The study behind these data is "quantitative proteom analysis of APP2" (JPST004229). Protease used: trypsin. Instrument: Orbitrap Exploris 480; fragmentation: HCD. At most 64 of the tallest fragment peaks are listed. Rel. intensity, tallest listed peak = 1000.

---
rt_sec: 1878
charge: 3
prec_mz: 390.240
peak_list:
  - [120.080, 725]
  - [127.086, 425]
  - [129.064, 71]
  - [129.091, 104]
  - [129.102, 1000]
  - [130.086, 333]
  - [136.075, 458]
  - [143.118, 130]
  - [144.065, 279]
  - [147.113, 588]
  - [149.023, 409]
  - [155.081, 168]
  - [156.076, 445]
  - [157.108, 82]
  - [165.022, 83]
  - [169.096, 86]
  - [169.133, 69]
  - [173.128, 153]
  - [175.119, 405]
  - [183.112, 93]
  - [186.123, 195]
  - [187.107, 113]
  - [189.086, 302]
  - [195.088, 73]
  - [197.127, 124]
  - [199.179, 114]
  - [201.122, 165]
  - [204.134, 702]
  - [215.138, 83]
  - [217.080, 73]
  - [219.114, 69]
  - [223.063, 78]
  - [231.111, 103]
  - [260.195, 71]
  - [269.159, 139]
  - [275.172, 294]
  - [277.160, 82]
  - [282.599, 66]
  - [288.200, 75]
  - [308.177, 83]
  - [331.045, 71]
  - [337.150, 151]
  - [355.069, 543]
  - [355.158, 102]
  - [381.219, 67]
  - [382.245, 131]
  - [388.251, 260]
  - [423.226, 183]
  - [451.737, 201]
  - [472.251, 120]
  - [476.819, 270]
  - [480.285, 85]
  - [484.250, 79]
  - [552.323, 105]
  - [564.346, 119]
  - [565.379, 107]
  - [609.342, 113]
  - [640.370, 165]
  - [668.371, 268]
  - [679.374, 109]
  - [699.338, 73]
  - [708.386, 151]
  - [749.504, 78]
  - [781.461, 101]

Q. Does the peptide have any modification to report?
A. No, none.

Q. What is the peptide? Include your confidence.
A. DTVRPVILAGK
Probability: 99%
Alternatives: none in contention

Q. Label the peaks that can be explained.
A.
147.113 y1
204.134 y2
275.172 y3
388.251 y4
476.819 y9++
217.080 b2
472.251 b4
668.371 b6
781.461 b7
129.102 y1-H2O
130.086 y1-NH3
186.123 y2-H2O
187.107 y2-NH3
189.086 a2

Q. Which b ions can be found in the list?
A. b2, b4, b6 and b7.

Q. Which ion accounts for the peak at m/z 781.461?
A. The peak at m/z 781.461 is the ion b7, which here means the first 7 residues (DTVRPVI), charge 1+.

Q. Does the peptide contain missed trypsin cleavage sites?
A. No missed cleavages.